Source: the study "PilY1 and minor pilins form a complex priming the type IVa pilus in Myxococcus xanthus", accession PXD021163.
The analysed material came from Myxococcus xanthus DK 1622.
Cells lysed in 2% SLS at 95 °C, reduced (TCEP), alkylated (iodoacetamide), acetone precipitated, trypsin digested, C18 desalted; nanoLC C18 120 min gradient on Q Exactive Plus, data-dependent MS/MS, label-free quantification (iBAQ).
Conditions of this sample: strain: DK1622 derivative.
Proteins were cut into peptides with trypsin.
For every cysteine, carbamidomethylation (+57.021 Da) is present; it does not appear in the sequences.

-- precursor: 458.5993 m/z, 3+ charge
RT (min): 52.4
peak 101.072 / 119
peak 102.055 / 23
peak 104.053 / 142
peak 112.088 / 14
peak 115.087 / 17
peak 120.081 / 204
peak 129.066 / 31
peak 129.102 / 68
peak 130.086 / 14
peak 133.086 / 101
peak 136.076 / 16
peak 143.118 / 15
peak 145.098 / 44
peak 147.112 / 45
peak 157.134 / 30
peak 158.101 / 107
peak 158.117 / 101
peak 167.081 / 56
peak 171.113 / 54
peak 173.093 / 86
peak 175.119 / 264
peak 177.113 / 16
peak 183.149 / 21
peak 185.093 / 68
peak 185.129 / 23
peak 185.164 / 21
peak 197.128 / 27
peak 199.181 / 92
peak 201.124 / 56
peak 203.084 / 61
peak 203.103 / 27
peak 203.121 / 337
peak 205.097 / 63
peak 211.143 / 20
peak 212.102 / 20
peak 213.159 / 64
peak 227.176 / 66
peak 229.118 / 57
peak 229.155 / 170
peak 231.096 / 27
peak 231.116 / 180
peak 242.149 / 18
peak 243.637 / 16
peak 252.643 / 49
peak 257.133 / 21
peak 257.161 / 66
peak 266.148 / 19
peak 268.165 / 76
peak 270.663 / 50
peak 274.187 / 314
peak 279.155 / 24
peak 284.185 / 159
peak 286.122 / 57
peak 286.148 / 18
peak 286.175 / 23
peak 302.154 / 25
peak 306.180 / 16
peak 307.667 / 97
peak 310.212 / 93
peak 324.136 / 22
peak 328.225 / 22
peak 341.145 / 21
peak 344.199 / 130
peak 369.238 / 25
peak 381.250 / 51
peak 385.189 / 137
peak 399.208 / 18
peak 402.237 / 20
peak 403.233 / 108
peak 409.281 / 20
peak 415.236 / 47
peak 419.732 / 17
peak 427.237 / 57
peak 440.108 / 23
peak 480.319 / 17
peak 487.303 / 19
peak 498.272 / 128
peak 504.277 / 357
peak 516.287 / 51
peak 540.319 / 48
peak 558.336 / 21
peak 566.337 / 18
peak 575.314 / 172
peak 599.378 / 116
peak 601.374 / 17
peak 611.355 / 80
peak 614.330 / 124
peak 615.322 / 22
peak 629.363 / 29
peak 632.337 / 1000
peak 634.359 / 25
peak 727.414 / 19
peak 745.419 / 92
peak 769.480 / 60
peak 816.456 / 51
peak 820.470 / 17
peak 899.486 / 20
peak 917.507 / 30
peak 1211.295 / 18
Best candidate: MVLLTAIGATEVR
P(correct): 99%
Competing matches: none in contention
Precursor error: +0.9 ppm | Matched intensity: 66% | Bond coverage: 11 of 12 | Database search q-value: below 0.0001 | From protein: 3-dehydroquinate synthase (MXAN_3521, Q1D6K8) | Precursor neutral mass: 1372.776 Da | Residues whose order the peaks leave open: M1-V2
Ion assignments: 101.072 = internal GA-CO, 102.055 = imm(E), 104.053 = imm(M), 112.088 = imm(R-NH3), 129.066 = internal GA, 143.118 = internal IG-CO, 145.098 = internal TA-CO, 157.134 = internal AI-CO, 171.113 = internal IG, 173.093 = internal TA, 175.119 = y(1), 185.129 = internal AI, 185.164 = internal VL-CO, 199.181 = internal LL-CO, 201.124 = internal EV-CO, 203.103 = internal TE-CO, 203.121 = a(2), 213.159 = internal VL, 227.176 = internal LL, 229.118 = internal EV, 231.096 = internal TE, 231.116 = b(2), 242.149 = internal AIG, 243.637 = y(4)-H2O++, 252.643 = y(4)++, 257.161 = y(2)-NH3, 268.165 = internal LTA-H2O, 274.187 = y(2), 279.155 = y(5)-H2O++, 286.175 = internal LTA, 307.667 = y(6)-H2O++, 310.212 = internal LLT-H2O, 328.225 = internal LLT, 344.199 = b(3), 403.233 = y(3), 504.277 = y(4), 540.319 = b(5)-H2O, 558.336 = b(5), 575.314 = y(5), 601.374 = a(6), 611.355 = b(6)-H2O, 614.330 = y(6)-H2O, 629.363 = b(6), 632.337 = y(6), 727.414 = y(7)-H2O, 745.419 = y(7), 816.456 = y(8), 899.486 = y(9)-H2O, 917.507 = y(9)